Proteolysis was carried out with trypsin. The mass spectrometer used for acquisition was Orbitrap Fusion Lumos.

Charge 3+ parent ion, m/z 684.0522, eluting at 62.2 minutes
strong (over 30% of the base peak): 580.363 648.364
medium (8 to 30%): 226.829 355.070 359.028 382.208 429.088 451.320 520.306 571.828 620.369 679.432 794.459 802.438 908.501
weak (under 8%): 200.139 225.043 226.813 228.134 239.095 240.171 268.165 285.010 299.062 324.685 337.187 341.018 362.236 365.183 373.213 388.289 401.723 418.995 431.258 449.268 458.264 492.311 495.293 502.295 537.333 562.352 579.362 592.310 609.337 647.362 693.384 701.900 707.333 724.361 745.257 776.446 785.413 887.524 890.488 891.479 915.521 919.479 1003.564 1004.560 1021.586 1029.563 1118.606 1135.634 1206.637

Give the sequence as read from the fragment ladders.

Precursor m/z = 684.0522, charge = 3+, neutral mass = 2049.135 Da.

y ladder from the C-terminus, baseline water + proton = 19.018:
y1 451.320: +432.302 = K(+304.21)
y2 580.363: +129.043 = E
y3 679.432: +99.069 = V
y4 794.459: +115.027 = D
y5 908.501: +114.042 = N
y6 1021.586: +113.085 = L/I
y7 1135.634: +114.048 = N
From the last y ion to the whole peptide (MH+): 914.51 = a gap (residues unknown)

b series, read from the N-terminus, beginning at a proton (1.007):
b1 362.236: +361.229 = G with the terminal +304.21
b2 449.268: +87.032 = S
b3 520.306: +71.038 = A
b4 648.364: +128.058 = Q
b6 802.438: +154.074 = possibly G + P
b7 915.521: +113.083 = L/I
b8 1029.563: +114.042 = N

These steps get as far as (+304.21)-GSAQ[154.074 Da]LNLNDVEK(+304.21), leaving the gaps open. Leu and Ile weigh the same, so both are written L.

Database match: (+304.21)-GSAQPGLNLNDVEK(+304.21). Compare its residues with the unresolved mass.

PG weighs 154.074, for the gap of 154.074.
The whole peptide comes to 2049.135 Da, against 2049.135 measured.

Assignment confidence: 99%
Fragment ions:
m/z 451.320: y1
m/z 580.363: y2
m/z 679.432: y3
m/z 794.459: y4
m/z 908.501: y5
m/z 1021.586: y6
m/z 1135.634: y7
m/z 701.900: y10^2
m/z 362.236: b1
m/z 449.268: b2
m/z 520.306: b3
m/z 648.364: b4
m/z 802.438: b6
m/z 915.521: b7
m/z 1029.563: b8
m/z 562.352: y2-18
m/z 776.446: y4-18
m/z 890.488: y5-18
m/z 891.479: y5-17
m/z 1004.560: y6-17
m/z 1118.606: y7-17
m/z 693.384: y10-17^2
m/z 431.258: b2-18
m/z 502.295: b3-18
m/z 785.413: b6-17
m/z 492.311: a3
m/z 620.369: a4
m/z 887.524: a7
m/z 200.139: int. LN-28
m/z 228.134: int. LN
m/z 268.165: int. PGL
m/z 382.208: int. PGLN
m/z 495.293: int. PGLNL
m/z 609.337: int. PGLNLN